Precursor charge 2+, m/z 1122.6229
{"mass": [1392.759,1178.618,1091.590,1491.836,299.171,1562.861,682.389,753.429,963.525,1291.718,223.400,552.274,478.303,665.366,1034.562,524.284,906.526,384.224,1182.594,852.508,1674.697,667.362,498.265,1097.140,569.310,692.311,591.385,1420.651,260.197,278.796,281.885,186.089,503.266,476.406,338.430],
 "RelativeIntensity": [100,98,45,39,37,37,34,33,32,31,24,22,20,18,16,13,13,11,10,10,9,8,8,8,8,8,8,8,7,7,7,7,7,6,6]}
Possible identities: {"NALAAGALAVTISGAGPSMIAFLK": "very high, 99%"}
Modifications: none; Elemental formula: C101H170N26O29S; Backbone bonds with an ion: 16 of 23; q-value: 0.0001; Source protein: Homoserine kinase (thrB, A0A060HNB0); Taxon: Nitrososphaera viennensis
Fragment ions: 186.089 b2+, 260.197 y2+, 299.171 b3+, 478.303 y4+, 498.265 b6+, 552.274 b7-NH3+, 569.310 b7+, 591.385 y5+, 665.366 b8-NH3+, 682.389 b8+, 753.429 b9+, 852.508 b10+, 906.526 y8+, 963.525 y9+, 1034.562 y10+, 1091.590 y11+, 1178.618 y12+, 1291.718 y13+, 1392.759 y14+, 1491.836 y15+, 1562.861 y16+

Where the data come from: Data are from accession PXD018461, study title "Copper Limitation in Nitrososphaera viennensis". The sample analysed here came from Nitrososphaera viennensis EN76. For digestion, trypsin was used. Instrument = Q Exactive Plus. Peaks come from MaxQuant's processed lists, in which most multiply charged fragments are given as 1+.